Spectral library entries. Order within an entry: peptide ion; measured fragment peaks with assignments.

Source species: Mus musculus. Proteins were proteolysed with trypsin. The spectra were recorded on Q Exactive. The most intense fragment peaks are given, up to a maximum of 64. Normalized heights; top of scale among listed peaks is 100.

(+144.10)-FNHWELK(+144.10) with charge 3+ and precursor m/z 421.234
101.088;2%,110.071;34% imm. H,120.081;16% imm. F,130.065;13%
132.081;7%,136.076;5%,145.108;21% cleaved tag,145.114;3%
158.092;3%,159.092;100% imm. W,163.119;2%,170.060;16%
175.119;10%,187.087;3%,197.128;2%,207.087;3%
210.025;3%,215.139;2%,216.102;4%,224.114;4%
228.182;4%,230.198;2%,246.156;2%,246.193;5%
249.632;6%,258.146;11%,258.193;2%,264.182;4% a1
271.108;2%,272.143;3% b3++,274.152;3%,289.211;2%
291.215;57% y1,292.178;12% b1,299.102;3%,301.199;4%
308.173;3%,309.204;2%,330.736;2%,351.185;2%
365.183;2% b4++,375.163;3%,378.225;3% a2,388.268;2%
393.224;2%,402.246;2%,403.249;8%,404.299;36% y2
406.220;20% b2,450.283;2%,451.246;3%,454.279;4%
478.277;2%,498.258;4%,515.285;24% a3,515.331;16% y3-H2O
526.254;5% b3-NH3,533.342;15% y3,541.310;2%,543.280;9% b3
547.248;4%,559.322;2%,696.358;4%,719.424;3% y4
Probability: 98%